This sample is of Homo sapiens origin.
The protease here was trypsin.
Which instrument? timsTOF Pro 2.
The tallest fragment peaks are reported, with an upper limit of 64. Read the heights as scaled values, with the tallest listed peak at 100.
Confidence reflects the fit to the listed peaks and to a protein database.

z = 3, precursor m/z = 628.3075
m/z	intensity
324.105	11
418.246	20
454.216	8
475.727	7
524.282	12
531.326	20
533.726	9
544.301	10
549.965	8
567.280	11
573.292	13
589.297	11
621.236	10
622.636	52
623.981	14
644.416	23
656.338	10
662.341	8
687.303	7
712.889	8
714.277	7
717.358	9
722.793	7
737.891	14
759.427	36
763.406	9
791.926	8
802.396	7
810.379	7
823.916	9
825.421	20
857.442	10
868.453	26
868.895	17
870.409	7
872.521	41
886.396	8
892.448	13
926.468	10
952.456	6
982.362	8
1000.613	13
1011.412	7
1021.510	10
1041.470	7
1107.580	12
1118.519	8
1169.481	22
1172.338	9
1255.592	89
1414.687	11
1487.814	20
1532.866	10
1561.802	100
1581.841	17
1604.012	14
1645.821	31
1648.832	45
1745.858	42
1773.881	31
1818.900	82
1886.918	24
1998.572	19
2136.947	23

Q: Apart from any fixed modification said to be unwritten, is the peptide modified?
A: Yes, the peptide has oxidation on M1.

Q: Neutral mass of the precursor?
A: The expression (m/z − 1.00728) × 3 evaluates to 1881.901 Da.

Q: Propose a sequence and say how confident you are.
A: M[Oxidation]SSSEEESKIDLLDRK
Certainty: 99%

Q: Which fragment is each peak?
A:
y_3	418.246
y_4	531.326
y_5	644.416
y_6	759.427
y_7	872.521
y_8	1000.613
y_12^2+	737.891
y_13	1561.802
y_14	1648.832
y_15^2+	868.453
b_9	1011.412
b_15^2+	868.895
p-NH3^3+	622.636

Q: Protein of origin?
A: Tyrosine--tRNA ligase, cytoplasmic (YARS1, P54577), residues 223 to 238.

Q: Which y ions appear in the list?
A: y3, y4, y5, y6, y7, y8, y12, y13, y14 and y15.